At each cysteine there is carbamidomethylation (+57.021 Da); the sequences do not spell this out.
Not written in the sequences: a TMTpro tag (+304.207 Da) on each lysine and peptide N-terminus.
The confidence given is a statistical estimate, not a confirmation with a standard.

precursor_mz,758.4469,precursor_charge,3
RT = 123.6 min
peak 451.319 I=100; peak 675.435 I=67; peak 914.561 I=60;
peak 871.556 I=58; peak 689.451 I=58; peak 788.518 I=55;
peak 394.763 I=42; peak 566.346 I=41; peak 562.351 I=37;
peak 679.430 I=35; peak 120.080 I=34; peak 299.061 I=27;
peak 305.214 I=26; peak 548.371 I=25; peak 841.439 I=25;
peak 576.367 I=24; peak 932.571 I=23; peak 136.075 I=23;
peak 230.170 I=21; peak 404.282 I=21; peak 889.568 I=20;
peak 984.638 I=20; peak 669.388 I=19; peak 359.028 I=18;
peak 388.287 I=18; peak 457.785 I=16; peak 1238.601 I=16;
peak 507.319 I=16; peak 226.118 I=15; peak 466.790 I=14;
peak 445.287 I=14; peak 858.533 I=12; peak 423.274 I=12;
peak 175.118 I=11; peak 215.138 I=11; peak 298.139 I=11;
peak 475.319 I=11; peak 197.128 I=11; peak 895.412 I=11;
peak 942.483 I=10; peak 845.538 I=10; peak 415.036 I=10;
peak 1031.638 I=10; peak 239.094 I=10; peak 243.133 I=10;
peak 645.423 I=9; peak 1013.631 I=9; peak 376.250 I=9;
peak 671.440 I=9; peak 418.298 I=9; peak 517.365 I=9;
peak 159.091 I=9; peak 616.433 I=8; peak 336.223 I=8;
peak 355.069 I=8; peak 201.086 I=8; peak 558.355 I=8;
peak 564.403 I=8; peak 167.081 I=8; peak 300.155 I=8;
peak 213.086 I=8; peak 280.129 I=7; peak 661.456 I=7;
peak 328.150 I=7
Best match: GLTIVGSVLEGTYLDK
Estimated probability: 99%
Alternative assignments: none found
Modifications: only the fixed ones; Formula: C91[13C]14H175N19[15N]4O31; Theoretical neutral mass: 2272.3175 Da; Error: +0.6 ppm; Matched intensity: 42%; Bond coverage: 10 of 15; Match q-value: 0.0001; Organism: Mus musculus; Precursor neutral mass: 2272.319 Da; Order not fixed by the main ion series: G1-L2, L9-Y13
Fragment matches: 136.075 -> Y immonium, 300.155 -> int LEG, 305.214 -> cleaved tag, 451.319 -> y(1), 475.319 -> b(2), 548.371 -> a(3), 558.355 -> b(3)-H2O, 566.346 -> y(2), 576.367 -> b(3), 661.456 -> a(4), 671.440 -> b(4)-H2O, 679.430 -> y(3), 689.451 -> b(4), 788.518 -> b(5), 845.538 -> b(6), 914.561 -> b(7)-H2O, 932.571 -> b(7), 1013.631 -> b(8)-H2O, 1031.638 -> b(8)

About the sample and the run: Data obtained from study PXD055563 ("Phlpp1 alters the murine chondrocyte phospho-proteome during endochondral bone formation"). Sample from Mus musculus. Recorded for this sample: material: chondrocytes; extract: total protein (unenriched); fraction: 04. Digest: trypsin. MS used: Orbitrap Fusion Lumos.